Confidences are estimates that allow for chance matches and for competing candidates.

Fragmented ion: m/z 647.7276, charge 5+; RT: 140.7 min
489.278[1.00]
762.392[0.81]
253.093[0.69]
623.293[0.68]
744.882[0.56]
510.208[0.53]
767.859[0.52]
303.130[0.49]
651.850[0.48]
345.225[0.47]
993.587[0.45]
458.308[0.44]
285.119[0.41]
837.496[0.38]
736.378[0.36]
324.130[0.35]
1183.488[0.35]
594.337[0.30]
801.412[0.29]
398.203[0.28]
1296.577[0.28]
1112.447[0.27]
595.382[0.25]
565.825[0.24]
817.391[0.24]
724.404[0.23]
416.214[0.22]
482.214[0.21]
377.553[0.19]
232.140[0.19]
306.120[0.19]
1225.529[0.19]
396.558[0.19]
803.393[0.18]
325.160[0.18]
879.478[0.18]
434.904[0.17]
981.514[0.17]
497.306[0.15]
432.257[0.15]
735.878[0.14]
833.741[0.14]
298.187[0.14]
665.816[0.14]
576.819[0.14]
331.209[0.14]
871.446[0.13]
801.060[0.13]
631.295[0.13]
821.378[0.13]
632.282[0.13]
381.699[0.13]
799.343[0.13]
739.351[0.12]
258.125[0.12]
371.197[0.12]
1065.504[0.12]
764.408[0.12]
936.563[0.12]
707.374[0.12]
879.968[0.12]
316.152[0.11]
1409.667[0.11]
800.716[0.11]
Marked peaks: b2 = 253.093, internal-AW = 258.125, y5^2 = 298.187, b3-H2O = 306.120, b3 = 324.130, y3 = 345.225, y10^3 = 377.553, y11^3 = 396.558, y12^3 = 434.904, y4 = 458.308, a4 = 482.214, b4 = 510.208, y10^2 = 565.825, y11^2 = 594.337, b5 = 623.293, y12^2 = 651.850, b12^2 = 665.816, y6 = 724.404, y14-H2O^2 = 735.878, b6 = 736.378, b13^2 = 739.351, y14^2 = 744.882, y22^3 = 762.392, b14^2 = 767.859, b15^2 = 817.391, y24^3 = 833.741, y7 = 837.496, y25^3 = 871.446, y17^2 = 879.478, y8 = 936.563, y19^2 = 981.514, y9 = 993.587, b9 = 1065.504
Putative peptide: HDAWIIVDDAHGFGVLGEN(deam)GHGVLEHLGLR 98%
Modifications: deamidation on N19 | Formula: C145H216N42O43 | Precursor error: +0.3 ppm | Protein's organism: Cupriavidus metallidurans | Measured neutral mass: 3233.602 Da | Order not fixed by the main ion series: H1-D2, V7-D8, A10-H11, G17-E18, G28-R30

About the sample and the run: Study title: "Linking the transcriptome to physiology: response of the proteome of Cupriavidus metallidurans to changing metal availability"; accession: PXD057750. The sample is from Cupriavidus metallidurans CH34. Sample conditions: medium: Tris-buffered mineral salt medium with sodium gluconate. Enzymatic digestion was performed using trypsin. Instrument: Orbitrap Exploris 480; fragmentation: HCD.